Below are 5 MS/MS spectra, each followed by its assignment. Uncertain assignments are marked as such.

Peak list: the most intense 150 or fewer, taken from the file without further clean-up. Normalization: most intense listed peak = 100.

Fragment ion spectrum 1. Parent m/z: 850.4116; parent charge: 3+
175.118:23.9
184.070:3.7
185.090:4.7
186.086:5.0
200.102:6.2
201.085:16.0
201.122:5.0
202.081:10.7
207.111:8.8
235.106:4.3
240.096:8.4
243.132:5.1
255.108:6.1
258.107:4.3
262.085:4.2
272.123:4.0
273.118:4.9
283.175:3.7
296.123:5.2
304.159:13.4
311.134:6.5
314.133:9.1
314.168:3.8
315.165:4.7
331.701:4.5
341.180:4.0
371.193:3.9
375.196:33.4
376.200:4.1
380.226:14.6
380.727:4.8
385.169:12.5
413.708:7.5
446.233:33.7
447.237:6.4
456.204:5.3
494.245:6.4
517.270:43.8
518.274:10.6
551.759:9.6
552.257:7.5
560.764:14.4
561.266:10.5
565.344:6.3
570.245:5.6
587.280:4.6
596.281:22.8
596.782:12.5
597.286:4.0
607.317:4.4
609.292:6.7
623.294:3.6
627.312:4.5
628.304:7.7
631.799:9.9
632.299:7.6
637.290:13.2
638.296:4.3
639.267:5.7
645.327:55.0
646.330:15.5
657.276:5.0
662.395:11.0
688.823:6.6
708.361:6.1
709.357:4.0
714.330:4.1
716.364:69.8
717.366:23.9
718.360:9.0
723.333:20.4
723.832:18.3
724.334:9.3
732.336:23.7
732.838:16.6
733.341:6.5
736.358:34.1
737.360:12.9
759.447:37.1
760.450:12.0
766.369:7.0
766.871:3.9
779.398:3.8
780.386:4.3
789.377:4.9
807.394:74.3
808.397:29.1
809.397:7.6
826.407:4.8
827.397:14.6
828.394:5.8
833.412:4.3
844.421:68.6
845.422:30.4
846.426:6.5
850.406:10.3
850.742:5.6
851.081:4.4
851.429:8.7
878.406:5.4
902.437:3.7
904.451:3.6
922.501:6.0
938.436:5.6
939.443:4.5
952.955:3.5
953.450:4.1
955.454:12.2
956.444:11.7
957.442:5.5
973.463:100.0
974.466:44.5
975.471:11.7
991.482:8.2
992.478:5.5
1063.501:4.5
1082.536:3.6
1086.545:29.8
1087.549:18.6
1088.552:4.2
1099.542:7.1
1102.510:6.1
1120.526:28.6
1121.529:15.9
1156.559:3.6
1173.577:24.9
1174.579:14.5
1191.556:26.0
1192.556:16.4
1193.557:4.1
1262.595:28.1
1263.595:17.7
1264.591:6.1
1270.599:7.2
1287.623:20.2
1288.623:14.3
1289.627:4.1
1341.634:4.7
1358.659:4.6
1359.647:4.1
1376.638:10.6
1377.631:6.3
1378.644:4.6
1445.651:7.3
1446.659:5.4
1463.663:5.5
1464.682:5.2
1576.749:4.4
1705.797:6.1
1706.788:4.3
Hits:
- AEIGEHVAPSEAANSLEQAQAAAER	very strong, 99%
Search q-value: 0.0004
Taxon: Homo sapiens
Precursor neutral mass: 2548.213 Da
Annotation:
y1 +R	175.118
y2 +E	304.159
y3 +A	375.196
y4 +A	446.233
y5 +A	517.270
y6 +Q	645.327
y7 +A	716.364
y8 +Q	844.421
y9 +E	973.463
y10 +L	1086.545
y11 +S	1173.577
y12 +N	1287.623
y13 +A	1358.659
b2 +AE	201.085
b3 +I	314.168
b4 +G	371.193
b6 +EH	637.290
b7 +V	736.358
b8 +A	807.394
b9 +P	904.451
b10 +S	991.482
b11 +E	1120.526
b11^2	560.764
b12 +A	1191.556
b12^2	596.281
b13 +A	1262.595
b13^2	631.799
b14 +N	1376.638
b14^2	688.823
b15 +S	1463.663
b15^2	732.336
b16 +L	1576.749
b17 +E	1705.797
b19^2 +QA	952.955
y6-H2O	627.312
y6-NH3	628.304
y8-H2O	826.407
y8-NH3	827.397
y8-H2O^2	413.708
y9-H2O	955.454
y9-NH3	956.444
y11-NH3	1156.559
y12-NH3	1270.599
y13-NH3	1341.634
b8-H2O	789.377
b11-H2O	1102.510
b11-H2O^2	551.759
b12-H2O^2	587.280
b15-H2O	1445.651
b15-H2O^2	723.333
a6	609.292
a7	708.361
a8	779.398
precursor^3	850.406
internal NS-H2O	184.070
internal PS	185.090
internal AN	186.086
internal QA	200.102
internal SL	201.122
internal NS	202.081
internal EQ-H2O	240.096
internal EI	243.132
internal ANS-H2O	255.108
internal EQ	258.107
internal EAA	272.123
internal ANS	273.118
internal PSE-H2O	296.123
internal PSE	314.133
internal NSL	315.165
internal APSE	385.169
internal PSEAA	456.204
internal PSEAAN	570.245
y3 iso1	376.200
y4 iso1	447.237
y5 iso1	518.274
b11-H2O^2 iso1	552.257
b11^2 iso1	561.266
b12^2 iso1	596.782
b12^2 iso2	597.286
b13^2 iso1	632.299
b6 iso1	638.296
y6 iso1	646.330
a7 iso1	709.357
y7 iso1	717.366
b15-H2O^2 iso1	723.832
b15-H2O^2 iso2	724.334
b15^2 iso1	732.838
b15^2 iso2	733.341
b7 iso1	737.360
b8 iso1	808.397
b8 iso2	809.397
y8-NH3 iso1	828.394
y8 iso1	845.422
y8 iso2	846.426
precursor^3 iso1	850.742
precursor^3 iso2	851.081
b19^2 iso1	953.450
y9-NH3 iso1	957.442
y9 iso1	974.466
y9 iso2	975.471
b10 iso1	992.478
y10 iso1	1087.549
y10 iso2	1088.552
b11 iso1	1121.529
y11 iso1	1174.579
b12 iso1	1192.556
b12 iso2	1193.557
b13 iso1	1263.595
b13 iso2	1264.591
y12 iso1	1288.623
y12 iso2	1289.627
b14 iso1	1377.631
b14 iso2	1378.644
b15-H2O iso1	1446.659
b17 iso1	1706.788

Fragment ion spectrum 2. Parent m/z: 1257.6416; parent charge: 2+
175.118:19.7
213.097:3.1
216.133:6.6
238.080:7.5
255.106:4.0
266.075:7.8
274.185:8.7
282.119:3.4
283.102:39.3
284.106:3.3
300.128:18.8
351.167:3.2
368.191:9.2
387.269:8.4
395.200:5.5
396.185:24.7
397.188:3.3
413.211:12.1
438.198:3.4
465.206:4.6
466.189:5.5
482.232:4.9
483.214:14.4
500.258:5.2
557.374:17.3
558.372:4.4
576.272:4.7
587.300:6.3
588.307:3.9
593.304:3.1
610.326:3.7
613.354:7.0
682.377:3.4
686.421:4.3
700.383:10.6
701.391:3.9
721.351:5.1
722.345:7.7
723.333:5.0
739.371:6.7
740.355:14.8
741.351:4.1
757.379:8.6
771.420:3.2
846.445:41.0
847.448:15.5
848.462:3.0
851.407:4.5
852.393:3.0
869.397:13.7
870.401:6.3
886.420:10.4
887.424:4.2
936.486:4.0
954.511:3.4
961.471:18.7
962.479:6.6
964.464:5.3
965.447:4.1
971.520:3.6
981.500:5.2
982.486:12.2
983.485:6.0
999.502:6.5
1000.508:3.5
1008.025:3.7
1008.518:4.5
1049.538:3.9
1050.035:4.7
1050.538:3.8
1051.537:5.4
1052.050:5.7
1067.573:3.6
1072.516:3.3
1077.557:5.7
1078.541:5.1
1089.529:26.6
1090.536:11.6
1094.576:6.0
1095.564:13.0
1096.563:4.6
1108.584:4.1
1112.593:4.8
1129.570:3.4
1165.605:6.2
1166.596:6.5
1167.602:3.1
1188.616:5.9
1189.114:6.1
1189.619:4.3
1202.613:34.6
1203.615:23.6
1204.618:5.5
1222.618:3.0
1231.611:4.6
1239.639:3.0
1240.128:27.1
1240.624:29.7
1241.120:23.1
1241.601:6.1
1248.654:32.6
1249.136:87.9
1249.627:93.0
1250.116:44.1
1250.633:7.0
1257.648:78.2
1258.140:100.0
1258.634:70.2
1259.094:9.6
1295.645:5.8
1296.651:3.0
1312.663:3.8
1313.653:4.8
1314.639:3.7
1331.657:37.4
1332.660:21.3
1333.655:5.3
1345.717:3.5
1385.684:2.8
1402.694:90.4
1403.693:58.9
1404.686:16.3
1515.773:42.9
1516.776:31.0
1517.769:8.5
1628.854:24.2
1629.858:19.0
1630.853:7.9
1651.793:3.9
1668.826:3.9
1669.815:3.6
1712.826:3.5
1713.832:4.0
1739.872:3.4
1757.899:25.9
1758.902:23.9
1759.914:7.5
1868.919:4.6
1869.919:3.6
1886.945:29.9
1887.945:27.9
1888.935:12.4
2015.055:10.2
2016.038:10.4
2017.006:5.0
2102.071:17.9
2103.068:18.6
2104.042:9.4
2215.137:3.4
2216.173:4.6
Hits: not identified
Precursor neutral mass: 2513.269 Da

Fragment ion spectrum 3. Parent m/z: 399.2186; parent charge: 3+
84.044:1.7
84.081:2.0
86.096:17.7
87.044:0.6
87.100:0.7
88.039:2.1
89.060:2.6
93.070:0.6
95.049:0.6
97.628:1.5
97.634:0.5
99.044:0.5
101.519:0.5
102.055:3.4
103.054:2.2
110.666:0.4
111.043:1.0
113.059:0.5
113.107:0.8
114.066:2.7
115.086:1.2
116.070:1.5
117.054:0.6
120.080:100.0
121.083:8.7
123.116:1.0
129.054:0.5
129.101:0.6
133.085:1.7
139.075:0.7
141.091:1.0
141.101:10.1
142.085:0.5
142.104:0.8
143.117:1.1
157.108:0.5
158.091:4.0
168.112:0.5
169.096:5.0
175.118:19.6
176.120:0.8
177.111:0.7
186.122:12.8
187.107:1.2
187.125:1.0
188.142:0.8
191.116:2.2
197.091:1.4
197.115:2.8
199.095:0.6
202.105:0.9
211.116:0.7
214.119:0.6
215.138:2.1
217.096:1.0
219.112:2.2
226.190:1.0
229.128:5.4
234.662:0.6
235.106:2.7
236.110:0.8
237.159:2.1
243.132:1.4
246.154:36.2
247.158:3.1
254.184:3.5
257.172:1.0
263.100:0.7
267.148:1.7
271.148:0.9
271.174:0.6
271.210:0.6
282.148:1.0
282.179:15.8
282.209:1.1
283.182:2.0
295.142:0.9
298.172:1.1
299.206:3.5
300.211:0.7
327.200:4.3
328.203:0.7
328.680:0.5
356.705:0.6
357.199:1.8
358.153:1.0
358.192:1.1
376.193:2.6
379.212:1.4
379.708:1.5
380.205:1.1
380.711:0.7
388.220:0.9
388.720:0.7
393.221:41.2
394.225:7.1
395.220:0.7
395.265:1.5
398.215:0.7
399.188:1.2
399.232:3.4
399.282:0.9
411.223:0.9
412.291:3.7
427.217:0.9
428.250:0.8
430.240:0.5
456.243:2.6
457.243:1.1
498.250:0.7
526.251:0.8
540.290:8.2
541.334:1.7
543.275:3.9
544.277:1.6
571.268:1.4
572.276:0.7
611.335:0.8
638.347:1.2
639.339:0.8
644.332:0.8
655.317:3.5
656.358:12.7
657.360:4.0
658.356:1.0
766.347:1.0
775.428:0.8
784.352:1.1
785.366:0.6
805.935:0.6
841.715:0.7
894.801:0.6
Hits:
- (+57.02)-LKLEDFFAR	moderate, 70%
Precursor neutral mass: 1194.634 Da
Annotation:
y1 +R	175.118
y2 +A	246.154
y3 +F	393.221
y3^2	197.115
y4 +F	540.290
y5 +D	655.317
y6 +E	784.352
b2 +(+57.02)-LK	299.206
b3 +L	412.291
b4 +E	541.334
b5 +D	656.358
b5^2	328.680
y1-H2O	157.108
y1-NH3	158.091
y2-NH3	229.128
y3-NH3	376.193
y6-H2O	766.347
b2-NH3	282.179
b2-H2O^2	141.101
b3-NH3	395.265
b5-H2O	638.347
b5-NH3	639.339
a1	143.117
a2	271.210
internal FA-CO	191.116
internal LE-CO	215.138
internal FA	219.112
internal DF-CO	235.106
internal LE	243.132
internal DF	263.100
internal FF-CO	267.148
internal FF	295.142
Imm-E-H2O	84.044
Imm-K-NH3	84.081
Imm-L/I	86.096
Imm-D	88.039
Imm-E	102.055
Imm-F	120.080
Imm-L/I iso1	87.100
Imm-F iso1	121.083
y1 iso1	176.120
internal DF-CO iso1	236.110
y2 iso1	247.158
b2-NH3 iso1	283.182
b2 iso1	300.211
y3 iso1	394.225
b5 iso1	657.360

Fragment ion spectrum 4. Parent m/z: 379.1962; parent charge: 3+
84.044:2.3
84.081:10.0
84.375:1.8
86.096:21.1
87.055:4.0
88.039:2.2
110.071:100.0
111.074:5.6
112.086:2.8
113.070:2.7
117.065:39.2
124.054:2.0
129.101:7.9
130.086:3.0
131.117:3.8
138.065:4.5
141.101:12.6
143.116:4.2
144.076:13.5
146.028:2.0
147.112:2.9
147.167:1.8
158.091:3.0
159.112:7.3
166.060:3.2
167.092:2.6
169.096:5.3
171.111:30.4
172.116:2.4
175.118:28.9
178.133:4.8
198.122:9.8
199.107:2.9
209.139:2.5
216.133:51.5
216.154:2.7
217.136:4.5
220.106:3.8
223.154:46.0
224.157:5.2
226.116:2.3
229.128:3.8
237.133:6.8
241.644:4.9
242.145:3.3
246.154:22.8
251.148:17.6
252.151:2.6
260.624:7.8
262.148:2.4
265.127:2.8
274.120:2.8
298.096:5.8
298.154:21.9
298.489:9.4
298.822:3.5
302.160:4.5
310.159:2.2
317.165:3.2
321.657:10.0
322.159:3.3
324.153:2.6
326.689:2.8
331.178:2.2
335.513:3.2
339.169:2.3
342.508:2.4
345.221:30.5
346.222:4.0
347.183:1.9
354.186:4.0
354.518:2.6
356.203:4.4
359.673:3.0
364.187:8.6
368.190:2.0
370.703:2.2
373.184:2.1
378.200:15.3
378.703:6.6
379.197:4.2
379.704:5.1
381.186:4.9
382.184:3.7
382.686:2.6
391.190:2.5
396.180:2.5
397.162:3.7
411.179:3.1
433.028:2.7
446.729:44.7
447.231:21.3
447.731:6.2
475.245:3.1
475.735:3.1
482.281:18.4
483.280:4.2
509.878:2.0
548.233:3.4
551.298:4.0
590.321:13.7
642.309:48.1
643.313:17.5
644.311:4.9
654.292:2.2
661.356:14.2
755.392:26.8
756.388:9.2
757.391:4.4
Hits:
- (+57.02)-SVHIC(+57.02)HVAR	moderate, 70%
Precursor neutral mass: 1134.567 Da
Annotation:
y1 +R	175.118
y2 +A	246.154
y3 +V	345.221
y4 +H	482.281
y4^2	241.644
y5 +C(+57.02)	642.309
y5^2	321.657
y6 +I	755.392
y7^2 +H	446.729
y7^3	298.154
y8^3 +V	331.178
b3 +(+57.02)-SVH	381.186
b5 +IC(+57.02)	654.292
b6^2 +H	396.180
y1-NH3	158.091
y2-NH3	229.128
b2-H2O	226.116
a1	117.065
a2	216.133
precursor^3	379.197
internal VA-CO	143.116
internal VA	171.111
internal VH-CO	209.139
internal HI-CO	223.154
internal VH	237.133
internal HI	251.148
internal IC(+57.02)	274.120
internal C(+57.02)H	298.096
internal C(+57.02)HV	397.162
internal HIC(+57.02)	411.179
internal HIC(+57.02)H	548.233
Imm-L/I	86.096
Imm-H	110.071
Imm-R-NH3	112.086
Imm-H iso1	111.074
internal VA iso1	172.116
a2 iso1	217.136
internal HI-CO iso1	224.157
y4^2 iso1	242.145
internal HI iso1	252.151
y7^3 iso1	298.489
y7^3 iso2	298.822
y5^2 iso1	322.159
y3 iso1	346.222
y7^2 iso1	447.231
y7^2 iso2	447.731
y5 iso1	643.313
y5 iso2	644.311
y6 iso1	756.388
y6 iso2	757.391

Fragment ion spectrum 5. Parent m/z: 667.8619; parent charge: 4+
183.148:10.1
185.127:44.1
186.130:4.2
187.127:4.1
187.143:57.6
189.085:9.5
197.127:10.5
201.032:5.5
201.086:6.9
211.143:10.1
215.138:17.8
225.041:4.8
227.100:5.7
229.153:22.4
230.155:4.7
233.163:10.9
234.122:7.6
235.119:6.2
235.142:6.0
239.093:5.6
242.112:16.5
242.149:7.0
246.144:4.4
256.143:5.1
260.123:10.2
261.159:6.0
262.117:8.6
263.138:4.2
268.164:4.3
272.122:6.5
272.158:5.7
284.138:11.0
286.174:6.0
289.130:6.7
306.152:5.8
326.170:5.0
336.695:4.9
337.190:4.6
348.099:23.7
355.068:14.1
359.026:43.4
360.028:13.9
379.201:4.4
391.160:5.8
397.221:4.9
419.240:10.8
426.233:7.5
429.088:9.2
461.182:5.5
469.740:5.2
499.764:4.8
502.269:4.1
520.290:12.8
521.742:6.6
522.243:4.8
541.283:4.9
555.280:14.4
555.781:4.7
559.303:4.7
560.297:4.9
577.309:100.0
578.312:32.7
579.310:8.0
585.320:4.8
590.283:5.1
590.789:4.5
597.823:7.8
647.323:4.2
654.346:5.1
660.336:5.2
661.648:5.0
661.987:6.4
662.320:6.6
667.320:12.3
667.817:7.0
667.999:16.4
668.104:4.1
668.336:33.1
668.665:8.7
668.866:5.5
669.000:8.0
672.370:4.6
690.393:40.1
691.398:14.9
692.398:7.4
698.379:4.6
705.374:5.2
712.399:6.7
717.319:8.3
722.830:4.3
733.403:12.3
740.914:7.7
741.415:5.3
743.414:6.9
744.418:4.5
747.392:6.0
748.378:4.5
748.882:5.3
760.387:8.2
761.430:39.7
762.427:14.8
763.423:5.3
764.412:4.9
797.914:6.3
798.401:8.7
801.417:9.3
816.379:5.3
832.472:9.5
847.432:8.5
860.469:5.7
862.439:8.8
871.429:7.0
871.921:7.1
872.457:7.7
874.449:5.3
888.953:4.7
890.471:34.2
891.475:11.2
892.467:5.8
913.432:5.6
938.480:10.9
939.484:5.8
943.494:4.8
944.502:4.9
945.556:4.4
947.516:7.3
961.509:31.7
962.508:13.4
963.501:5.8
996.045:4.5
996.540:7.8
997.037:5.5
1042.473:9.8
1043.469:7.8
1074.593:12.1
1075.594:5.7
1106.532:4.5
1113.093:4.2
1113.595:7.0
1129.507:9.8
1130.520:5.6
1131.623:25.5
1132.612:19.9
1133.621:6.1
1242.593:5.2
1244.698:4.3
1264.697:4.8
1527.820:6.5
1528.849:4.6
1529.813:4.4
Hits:
- ALTSAFSPHTKPWIGLAEALGTLMR	very strong, 99%
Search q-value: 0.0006
Taxon: Homo sapiens
Precursor neutral mass: 2667.418 Da
Annotation:
y3 +LMR	419.240
y4 +T	520.290
y5 +G	577.309
y6 +L	690.393
y7 +A	761.430
y8 +E	890.471
y9 +A	961.509
y10 +L	1074.593
y11 +G	1131.623
y12 +I	1244.698
y14 +PW	1527.820
y14^2	764.412
y17^2 +HTK	947.516
y18^2 +P	996.045
y20^2 +FS	1113.093
b2 +AL	185.127
b3 +T	286.174
b15^2	797.914
y2-NH3	289.130
y5-H2O	559.303
y6-H2O^2	336.695
y6-NH3^2	337.190
y7-H2O	743.414
y8-H2O	872.457
y9-H2O	943.494
y11-H2O	1113.595
b3-H2O	268.164
b5-H2O	426.233
b7-H2O	660.336
internal TSA-H2O	242.112
internal GLA	242.149
internal TSA	260.123
internal AEA	272.122
internal LGT	272.158
internal PWI	397.221
internal PHTKPW	747.392
b2 iso1	186.130
y5 iso1	578.312
y5 iso2	579.310
y6 iso1	691.398
y6 iso2	692.398
y7-H2O iso1	744.418
y7 iso1	762.427
y7 iso2	763.423
y8 iso1	891.475
y9-H2O iso1	944.502
y9 iso1	962.508
y18^2 iso1	996.540
y18^2 iso2	997.037
y10 iso1	1075.594

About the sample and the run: Source organism: Homo sapiens. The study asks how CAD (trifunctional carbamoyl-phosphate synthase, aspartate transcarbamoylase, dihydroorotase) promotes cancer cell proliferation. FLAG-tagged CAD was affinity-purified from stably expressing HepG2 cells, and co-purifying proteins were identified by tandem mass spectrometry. Sample conditions: strain: HepG2; material: cell lysate; genotype: stable expression of FLAG-tagged CAD; treatment: pull-down with bait FLAG-CAD; extract: anti-FLAG M2 affinity purification, on-bead tryptic digest. Peptides were generated by digestion with trypsin. For these measurements the instrument was Q Exactive and fragmentation was done by HCD.